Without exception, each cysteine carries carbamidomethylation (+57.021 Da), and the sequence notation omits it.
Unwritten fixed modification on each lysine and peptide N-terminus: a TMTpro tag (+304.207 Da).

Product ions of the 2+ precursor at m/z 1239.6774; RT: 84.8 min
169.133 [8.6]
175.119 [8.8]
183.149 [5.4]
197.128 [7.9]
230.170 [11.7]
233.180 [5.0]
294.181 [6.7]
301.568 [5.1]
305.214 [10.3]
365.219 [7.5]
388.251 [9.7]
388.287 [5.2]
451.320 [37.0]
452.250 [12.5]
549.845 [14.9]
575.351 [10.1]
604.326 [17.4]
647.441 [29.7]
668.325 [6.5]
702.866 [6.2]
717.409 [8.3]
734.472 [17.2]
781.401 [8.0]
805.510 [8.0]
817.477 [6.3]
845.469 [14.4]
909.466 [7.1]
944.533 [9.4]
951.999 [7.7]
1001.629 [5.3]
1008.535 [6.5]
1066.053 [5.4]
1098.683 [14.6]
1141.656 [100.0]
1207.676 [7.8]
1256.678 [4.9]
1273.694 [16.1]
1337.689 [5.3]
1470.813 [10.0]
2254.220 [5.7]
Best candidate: M[+15.9949]SELQVTLDPVQLESSLLR
ID confidence: near certain, 99%
Precursor mass error: +1.2 ppm; Bonds covered: 10 of 18; Protein: Microtubule-actin cross-linking factor 1 (Macf1, D3ZHV2); Protein positions: 2864-2882; Observed mass: 2477.340 Da; Order not shown by the fragments: S2-E3, T7-L8, P10-Q12, L13-E14, S15-L18
Explained peaks: 1141.656 y10; 604.326 b3-CH4SO; 1273.694 b9-CH4SO; 845.469 b5-CH4SO; 452.250 b1; 305.214 whole tag; 575.351 y5; 1470.813 y13; 944.533 b6-CH4SO; 175.119 y1; 717.409 b4-CH4SO; 781.401 b4; 1207.676 precursor-CH4SO++; 909.466 b5; 1008.535 b6; 668.325 b3; 817.477 y7; 1337.689 b9; 1256.678 y11

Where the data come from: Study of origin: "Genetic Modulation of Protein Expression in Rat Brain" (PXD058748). The sample analysed here came from Rattus norvegicus. Experimental condition: material: whole brain. The enzyme used for digestion was trypsin. Spectra were recorded on Orbitrap Fusion using HCD fragmentation.